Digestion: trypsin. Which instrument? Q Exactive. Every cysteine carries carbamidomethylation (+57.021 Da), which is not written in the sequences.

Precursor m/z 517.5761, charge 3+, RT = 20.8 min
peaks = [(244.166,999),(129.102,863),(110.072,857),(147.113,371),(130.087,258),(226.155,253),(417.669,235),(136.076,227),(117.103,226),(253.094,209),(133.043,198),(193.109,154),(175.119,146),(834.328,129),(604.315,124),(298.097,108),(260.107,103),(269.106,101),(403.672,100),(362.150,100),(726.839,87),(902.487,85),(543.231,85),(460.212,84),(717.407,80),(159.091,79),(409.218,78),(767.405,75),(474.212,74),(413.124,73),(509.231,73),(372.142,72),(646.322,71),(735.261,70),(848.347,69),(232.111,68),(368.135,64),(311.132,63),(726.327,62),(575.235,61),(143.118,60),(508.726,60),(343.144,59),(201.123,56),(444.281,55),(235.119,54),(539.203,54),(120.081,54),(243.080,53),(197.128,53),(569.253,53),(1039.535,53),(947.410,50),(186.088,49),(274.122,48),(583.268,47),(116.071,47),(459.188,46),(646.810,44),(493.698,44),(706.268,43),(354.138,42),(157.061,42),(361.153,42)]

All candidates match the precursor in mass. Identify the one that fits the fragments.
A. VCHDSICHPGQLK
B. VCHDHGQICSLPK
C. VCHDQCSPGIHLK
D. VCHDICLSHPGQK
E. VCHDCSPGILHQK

(B)
Series b and y, matched ions: 5 for A, 15 for B, 5 for C, 5 for D and 5 for E.

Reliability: 0.99
Explained peaks:
110.072 → immonium H
129.102 → y1-18
130.087 → y1-17
133.043 → immonium C(cam)
147.113 → y1
186.088 → int GQ
201.123 → int SL
226.155 → y2-18
232.111 → a2
244.166 → y2
253.094 → int HD
260.107 → b2
274.122 → int IC
298.097 → int CH
343.144 → int ICS-18
361.153 → int ICS
413.124 → int CHD
417.669 → b7^2
444.281 → y4
474.212 → b8^2
604.315 → y5
646.322 → y11^2
706.268 → b6
717.407 → y6
726.327 → y12^2
834.328 → b7
902.487 → y8
947.410 → b8
1039.535 → y9